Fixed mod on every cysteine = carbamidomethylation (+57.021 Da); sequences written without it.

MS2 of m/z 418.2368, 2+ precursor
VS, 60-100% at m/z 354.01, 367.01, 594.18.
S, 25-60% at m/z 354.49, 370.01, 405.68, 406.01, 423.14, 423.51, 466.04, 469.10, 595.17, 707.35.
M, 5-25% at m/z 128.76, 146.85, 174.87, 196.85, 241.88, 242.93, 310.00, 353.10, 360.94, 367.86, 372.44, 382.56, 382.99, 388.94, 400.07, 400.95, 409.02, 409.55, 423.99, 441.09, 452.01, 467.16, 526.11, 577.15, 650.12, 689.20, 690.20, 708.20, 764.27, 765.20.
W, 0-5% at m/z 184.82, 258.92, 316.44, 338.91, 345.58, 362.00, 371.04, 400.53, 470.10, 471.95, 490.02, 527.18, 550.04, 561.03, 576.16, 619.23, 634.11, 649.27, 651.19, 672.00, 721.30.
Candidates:
#1 AGLQVGYK (prob. 99%)
Formula: C38H62N10O11
Error: -1.1 ppm
Explained intensity: 65%
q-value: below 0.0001
Residues the ladder does not order: none
Peak identities: 146.85 = y1; 310.00 = y2; 367.01 = y3; 466.04 = y4; 594.18 = y5; 707.35 = y6; 354.01 = y6++; 764.27 = y7; 382.56 = y7++; 241.88 = b3; 370.01 = b4; 469.10 = b5; 526.11 = b6; 689.20 = b7; 576.16 = y5-H2O; 577.15 = y5-NH3; 353.10 = b4-NH3; 452.01 = b5-NH3; 441.09 = a5; 409.02 = precursor-H2O++; 367.86 = y3 iso1; 371.04 = b4 iso1; 467.16 = y4 iso1; 470.10 = b5 iso1; 527.18 = b6 iso1; 595.17 = y5 iso1; 708.20 = y6 iso1; 765.20 = y7 iso1

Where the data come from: Biological source: Rhizobium cf. leguminosarum. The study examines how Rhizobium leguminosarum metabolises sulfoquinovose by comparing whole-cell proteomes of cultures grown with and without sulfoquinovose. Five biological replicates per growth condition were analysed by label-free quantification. Sample conditions: material: whole cell lysate; treatment: sulfoquinovose. The digest was prepared with trypsin. Instrument used: LTQ Orbitrap Elite. Fragmentation used: CID. The fragment scans are low resolution (about ±0.5 m/z).